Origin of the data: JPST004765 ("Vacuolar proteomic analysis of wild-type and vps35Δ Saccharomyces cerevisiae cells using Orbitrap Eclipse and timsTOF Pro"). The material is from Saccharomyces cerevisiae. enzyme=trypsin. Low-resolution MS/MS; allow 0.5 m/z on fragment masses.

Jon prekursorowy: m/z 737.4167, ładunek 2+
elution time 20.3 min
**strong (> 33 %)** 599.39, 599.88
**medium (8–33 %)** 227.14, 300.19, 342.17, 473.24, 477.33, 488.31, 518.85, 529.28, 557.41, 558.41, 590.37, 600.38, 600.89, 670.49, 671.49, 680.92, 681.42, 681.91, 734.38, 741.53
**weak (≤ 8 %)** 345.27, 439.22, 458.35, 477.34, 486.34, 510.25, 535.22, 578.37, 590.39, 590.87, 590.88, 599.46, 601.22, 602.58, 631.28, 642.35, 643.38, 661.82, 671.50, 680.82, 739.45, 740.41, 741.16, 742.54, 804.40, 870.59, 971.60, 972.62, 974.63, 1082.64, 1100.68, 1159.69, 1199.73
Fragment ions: 345.27 (y3) | 458.35 (y4) | 477.33 (y9-H2O^2) | 557.41 (y5) | 590.37 (y11-H2O^2) | 599.39 (y11^2) | 670.49 (y6) | 680.92 (y12^2) | 741.53 (y7) | 742.54 (y7 M+1) | 804.40 (b7) | 870.59 (y8) | 971.60 (y9) | 972.62 (y9 M+1) | 1082.64 (y10-H2O) | 1100.68 (y10)
Best hit: IYPETEAIVIGIR (confidence 99%)
Calculated monoisotopic mass: 1472.8239 Da
Intensity explained: 39%
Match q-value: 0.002
From protein: Flavin adenine dinucleotide synthase (FAD1, P38913)
Protein positions: 154-166
Species: Saccharomyces cerevisiae
Neutral mass: 1472.819 Da
Residues the ladder does not order: G11-R13